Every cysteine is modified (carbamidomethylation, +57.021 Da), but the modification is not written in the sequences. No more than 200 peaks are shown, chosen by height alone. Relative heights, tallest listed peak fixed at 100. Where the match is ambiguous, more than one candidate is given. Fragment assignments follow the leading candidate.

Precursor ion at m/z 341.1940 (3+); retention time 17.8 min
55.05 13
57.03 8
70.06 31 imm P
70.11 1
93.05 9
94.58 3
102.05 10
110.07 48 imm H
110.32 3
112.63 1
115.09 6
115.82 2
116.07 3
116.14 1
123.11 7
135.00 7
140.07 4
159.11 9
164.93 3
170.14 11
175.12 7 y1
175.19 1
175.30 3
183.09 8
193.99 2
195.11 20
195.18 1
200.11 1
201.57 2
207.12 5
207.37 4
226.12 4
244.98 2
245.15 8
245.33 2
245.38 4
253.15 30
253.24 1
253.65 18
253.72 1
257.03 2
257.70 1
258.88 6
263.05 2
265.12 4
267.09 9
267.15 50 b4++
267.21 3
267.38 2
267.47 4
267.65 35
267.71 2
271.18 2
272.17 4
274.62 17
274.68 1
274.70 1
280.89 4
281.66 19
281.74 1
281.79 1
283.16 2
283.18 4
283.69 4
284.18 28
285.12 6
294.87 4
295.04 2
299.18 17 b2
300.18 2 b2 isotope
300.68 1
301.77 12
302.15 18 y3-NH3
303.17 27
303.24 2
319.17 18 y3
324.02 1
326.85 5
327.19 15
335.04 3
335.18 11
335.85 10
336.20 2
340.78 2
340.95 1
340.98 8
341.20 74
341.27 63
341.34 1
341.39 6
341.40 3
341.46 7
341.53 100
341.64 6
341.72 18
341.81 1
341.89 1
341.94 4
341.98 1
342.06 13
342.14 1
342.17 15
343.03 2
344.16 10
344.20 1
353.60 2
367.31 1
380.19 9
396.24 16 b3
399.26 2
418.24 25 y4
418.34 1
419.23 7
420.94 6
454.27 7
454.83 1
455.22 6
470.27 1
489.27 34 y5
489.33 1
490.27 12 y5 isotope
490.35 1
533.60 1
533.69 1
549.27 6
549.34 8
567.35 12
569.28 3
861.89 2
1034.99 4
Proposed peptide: [Carbamyl]-RVPHAVSGR
Assignment confidence: fair, 70%
Not ruled out: none

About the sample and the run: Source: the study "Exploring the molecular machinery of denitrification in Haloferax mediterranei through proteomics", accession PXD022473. Species: Haloferax mediterranei ATCC 33500. Recorded for this sample: strain: R-4 (ATCC 33500); material: membrane fraction (detergent micelles); genotype: wild type; treatment: anaerobic with 50 mM nitrate (denitrifying); time: 6 days anaerobic incubation; medium: 20% salt water with 0.5% yeast extract; extract: Triton X-100 solubilised membrane proteins; method: reversed-phase peptide LC, positive ESI QTOF, Auto MS/MS. Protease for the digest: trypsin. Fragmentation by CID.